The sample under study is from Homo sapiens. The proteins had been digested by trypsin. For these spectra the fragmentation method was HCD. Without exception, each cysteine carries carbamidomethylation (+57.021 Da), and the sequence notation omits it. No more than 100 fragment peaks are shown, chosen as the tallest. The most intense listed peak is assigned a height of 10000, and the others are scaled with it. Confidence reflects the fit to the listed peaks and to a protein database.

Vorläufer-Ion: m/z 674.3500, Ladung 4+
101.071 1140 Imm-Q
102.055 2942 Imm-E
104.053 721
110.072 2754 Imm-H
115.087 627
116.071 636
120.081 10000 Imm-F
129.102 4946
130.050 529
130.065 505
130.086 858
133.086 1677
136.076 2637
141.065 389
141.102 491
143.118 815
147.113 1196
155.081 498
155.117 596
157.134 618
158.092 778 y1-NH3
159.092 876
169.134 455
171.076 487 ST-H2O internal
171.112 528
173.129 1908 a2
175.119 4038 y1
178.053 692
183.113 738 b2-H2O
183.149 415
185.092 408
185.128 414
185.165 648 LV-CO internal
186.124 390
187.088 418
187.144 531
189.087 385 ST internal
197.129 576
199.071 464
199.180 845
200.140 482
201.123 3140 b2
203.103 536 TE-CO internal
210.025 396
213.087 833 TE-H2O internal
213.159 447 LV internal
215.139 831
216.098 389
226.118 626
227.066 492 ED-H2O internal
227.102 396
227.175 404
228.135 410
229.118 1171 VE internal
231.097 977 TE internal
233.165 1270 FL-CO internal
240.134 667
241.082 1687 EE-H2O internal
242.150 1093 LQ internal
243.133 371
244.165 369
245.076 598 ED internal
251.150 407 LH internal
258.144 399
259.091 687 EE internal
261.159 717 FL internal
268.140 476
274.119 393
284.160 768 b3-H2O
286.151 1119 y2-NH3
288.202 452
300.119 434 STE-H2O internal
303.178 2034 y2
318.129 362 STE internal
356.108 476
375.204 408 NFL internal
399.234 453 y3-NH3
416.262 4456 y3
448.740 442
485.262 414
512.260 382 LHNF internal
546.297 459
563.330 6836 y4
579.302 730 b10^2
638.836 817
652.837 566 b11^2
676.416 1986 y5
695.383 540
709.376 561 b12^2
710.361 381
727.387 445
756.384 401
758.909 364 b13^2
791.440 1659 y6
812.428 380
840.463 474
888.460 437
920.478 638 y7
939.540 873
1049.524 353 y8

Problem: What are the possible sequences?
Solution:
- ISTEFSKLHNFLVEEEDLFLQR, confident